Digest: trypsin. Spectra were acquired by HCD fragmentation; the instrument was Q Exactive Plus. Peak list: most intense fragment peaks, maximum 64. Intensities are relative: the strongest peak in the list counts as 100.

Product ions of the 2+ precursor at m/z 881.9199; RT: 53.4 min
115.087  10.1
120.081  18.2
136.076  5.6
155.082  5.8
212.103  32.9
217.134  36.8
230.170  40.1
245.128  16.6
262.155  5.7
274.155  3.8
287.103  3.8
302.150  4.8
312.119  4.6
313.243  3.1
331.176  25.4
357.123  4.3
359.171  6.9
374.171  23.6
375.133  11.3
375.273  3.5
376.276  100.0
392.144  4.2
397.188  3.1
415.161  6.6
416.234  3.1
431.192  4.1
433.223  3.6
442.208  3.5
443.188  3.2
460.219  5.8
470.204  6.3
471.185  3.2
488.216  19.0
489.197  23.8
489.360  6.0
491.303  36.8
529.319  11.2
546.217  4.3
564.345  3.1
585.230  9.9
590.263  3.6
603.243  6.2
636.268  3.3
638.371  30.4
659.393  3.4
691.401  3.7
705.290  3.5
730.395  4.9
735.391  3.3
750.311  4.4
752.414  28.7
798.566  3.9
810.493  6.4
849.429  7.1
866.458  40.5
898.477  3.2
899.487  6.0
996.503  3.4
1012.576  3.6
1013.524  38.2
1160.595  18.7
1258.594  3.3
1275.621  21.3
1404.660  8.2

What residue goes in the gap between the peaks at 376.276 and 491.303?
Difference 115.027, in line with aspartate (D) (residue mass 115.027).

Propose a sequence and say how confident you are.
GGPFEDFFNNFDK(+229.16)
P(correct): 99%

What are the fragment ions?
120.08 -> imm. F; 155.08 -> GP internal; 212.10 -> b(3); 217.13 -> PF-28 internal; 230.17 -> whole tag; 245.13 -> PF internal; 302.15 -> GPF internal; 331.18 -> a(4); 359.17 -> b(4); 374.17 -> PFE internal; 376.28 -> y(1); 392.14 -> FED internal; 431.19 -> GPFE internal; 460.22 -> a(5); 470.20 -> b(5)-18; 488.22 -> b(5); 489.20 -> PFED internal; 491.30 -> y(2); 585.23 -> b(6)-18; 603.24 -> b(6); 636.27 -> PFEDF internal; 638.37 -> y(3); 735.39 -> y(4)-17; 750.31 -> b(7); 752.41 -> y(4); 849.43 -> y(5)-17; 866.46 -> y(5); 996.50 -> y(6)-17; 1013.52 -> y(6); 1160.60 -> y(7); 1258.59 -> y(8)-17; 1275.62 -> y(8); 1404.66 -> y(9)

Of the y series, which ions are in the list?
y1, y2, y3, y4, y5, y6, y7, y8 and y9.

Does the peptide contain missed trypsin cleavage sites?
Missed sites: 0.

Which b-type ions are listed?
b3, b4, b5, b6 and b7.

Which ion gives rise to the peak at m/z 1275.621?
The identity of the m/z 1275.621 peak is y(8): the last 8 residues (DFFNNFDK), charge 1+.